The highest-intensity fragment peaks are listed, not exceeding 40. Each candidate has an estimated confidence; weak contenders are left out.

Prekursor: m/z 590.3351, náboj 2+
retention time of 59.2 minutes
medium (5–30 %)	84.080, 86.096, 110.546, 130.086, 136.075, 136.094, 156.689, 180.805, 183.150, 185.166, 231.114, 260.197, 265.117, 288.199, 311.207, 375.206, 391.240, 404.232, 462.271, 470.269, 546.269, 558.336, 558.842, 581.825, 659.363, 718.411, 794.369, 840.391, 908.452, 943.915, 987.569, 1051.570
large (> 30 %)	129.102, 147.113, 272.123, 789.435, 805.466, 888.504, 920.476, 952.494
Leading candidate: KVM[Oxidation]PFVAMIK
Estimated probability: 99%
Mods: oxidation on M3; Chemical formula: C55H94N12O12S2; Monoisotopic mass: 1178.6556 Da; Protein: Leucine--tRNA ligase, cytoplasmic (LARS1, Q9P2J5); Protein positions: 988-997; Organism: Homo sapiens; Order not shown by the fragments: P4-V6
Marked peaks:
129.10,y1-H2O
805.47,y7
920.48,b8
147.11,y1
888.50,y8-CH4SO
952.49,y8
789.44,b7
558.84,parent-CH4SO 2+ isotope
558.34,parent-CH4SO 2+
311.21,b3-CH4SO
1051.57,y9
130.09,y1-NH3
84.08,Imm-K-NH3
987.57,y9-CH4SO
260.20,y2
375.21,b3
86.10,Imm-L/I
581.83,parent-NH3 2+
391.24,y3
462.27,y4
659.36,internal PFVAMI

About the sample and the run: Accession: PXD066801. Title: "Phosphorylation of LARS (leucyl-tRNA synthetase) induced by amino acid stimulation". The sample under study is from Homo sapiens. Recorded for this sample: strain: HEK293T; material: cells; genotype: overexpression of FLAG-tagged LARS; extract: anti-FLAG affinity purification, in-gel digest of LARS band. The enzyme used for digestion was trypsin. For these measurements the instrument was Orbitrap Eclipse.